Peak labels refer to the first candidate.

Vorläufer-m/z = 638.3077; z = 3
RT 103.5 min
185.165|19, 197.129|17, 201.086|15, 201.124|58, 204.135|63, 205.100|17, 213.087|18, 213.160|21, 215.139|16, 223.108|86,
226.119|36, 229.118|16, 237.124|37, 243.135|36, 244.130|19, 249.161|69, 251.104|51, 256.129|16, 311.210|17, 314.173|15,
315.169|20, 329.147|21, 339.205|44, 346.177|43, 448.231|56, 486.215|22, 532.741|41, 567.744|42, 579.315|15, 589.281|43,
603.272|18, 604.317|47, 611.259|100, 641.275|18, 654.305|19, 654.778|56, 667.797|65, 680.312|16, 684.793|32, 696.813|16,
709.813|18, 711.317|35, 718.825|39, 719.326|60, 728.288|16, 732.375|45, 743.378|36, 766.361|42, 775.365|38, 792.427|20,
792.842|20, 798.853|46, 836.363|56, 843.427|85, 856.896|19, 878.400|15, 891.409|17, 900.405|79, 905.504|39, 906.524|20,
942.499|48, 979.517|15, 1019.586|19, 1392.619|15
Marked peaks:
mz,ion
201.124,b2
204.135,y2
315.169,y3-H2O
346.177,b3-H2O
579.315,y5
709.813,y14-H2O++
718.825,y14++
719.326,y14++ isotope
728.288,y6-H2O
766.361,y15-H2O++
775.365,y15++
856.896,y16++
891.409,y17-H2O++
900.405,y17++
Best hit: ISYISTGGGAFLEFVEGK with a potassium ion in place of a proton (+37.956 Da) (unlocalised) (confidence 0.40) / none of these (confidence 0.60)
Observed mass: 1911.901 Da

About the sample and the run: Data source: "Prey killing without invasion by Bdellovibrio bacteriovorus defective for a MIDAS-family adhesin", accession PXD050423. The sample: organism: Escherichia coli prey with Bdellovibrio bacteriovorus predator; strain: B. bacteriovorus HD100 Δbd0875 on E. coli S17-1; material: empty bdelloplasts enriched by Percoll gradient; genotype: predator deletion of bd0875 (MIDAS adhesin). Cleaved with trypsin. The mass spectrometer used was Q Exactive, with HCD as the fragmentation method.